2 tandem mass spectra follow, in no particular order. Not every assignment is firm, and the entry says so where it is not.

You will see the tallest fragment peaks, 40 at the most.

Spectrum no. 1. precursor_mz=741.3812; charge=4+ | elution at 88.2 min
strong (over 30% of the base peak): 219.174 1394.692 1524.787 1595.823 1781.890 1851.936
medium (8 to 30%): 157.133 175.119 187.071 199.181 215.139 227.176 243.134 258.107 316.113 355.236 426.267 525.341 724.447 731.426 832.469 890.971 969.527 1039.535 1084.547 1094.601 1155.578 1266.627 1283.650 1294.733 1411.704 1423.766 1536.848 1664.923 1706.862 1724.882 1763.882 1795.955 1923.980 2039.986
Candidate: ILQAVQAAEDAAGQ[+0.9840]ALQQADHTWATVVR (confidence 40%) / ILQAVQAAEDAAGQALQQADHTWATVVR selected as M+1 (confidence 30%) / ILQAVQ[+0.9840]AAEDAAGQALQQADHTWATVVR (confidence 10%)
Peak labels, assuming the first:
- y1, 175.119
- y6, 731.426
- y7, 832.469
- y8, 969.527
- y9, 1084.547
- y10, 1155.578
- y11, 1283.650
- y12, 1411.704
- y13, 1524.787
- y14, 1595.823
- y15, 1724.882
- y16, 1781.890
- y18, 1923.980
- b2, 227.176
- b3, 355.236
- b4, 426.267
- b5, 525.341
- b7, 724.447
- b10, 1039.535
- b27^2, 1394.692
- y11-17, 1266.627
- y15-18, 1706.862
- y16-18, 1763.882
- a2, 199.181
- DA internal, 187.071
- DAA internal, 258.107
- AED internal, 316.113

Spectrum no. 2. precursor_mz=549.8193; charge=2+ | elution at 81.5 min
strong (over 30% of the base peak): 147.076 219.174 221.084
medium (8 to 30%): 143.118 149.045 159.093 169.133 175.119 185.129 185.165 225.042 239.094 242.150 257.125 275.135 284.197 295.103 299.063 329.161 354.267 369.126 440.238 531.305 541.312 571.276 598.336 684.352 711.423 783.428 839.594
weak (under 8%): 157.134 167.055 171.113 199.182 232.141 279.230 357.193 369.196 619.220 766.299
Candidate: LGLVWAALQGA (confidence 99%)
Peak labels:
- y2, 147.076
- y3, 275.135
- b2, 171.113
- b3, 284.197
- b7, 711.423
- y3-18, 257.125
- a2, 143.118
- W immonium, 159.093

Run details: Derived from Homo sapiens. Sample conditions: material: laser-microdissected glomeruli (FFPE kidney biopsy); clinical group: dense deposit disease. The digesting enzyme was trypsin.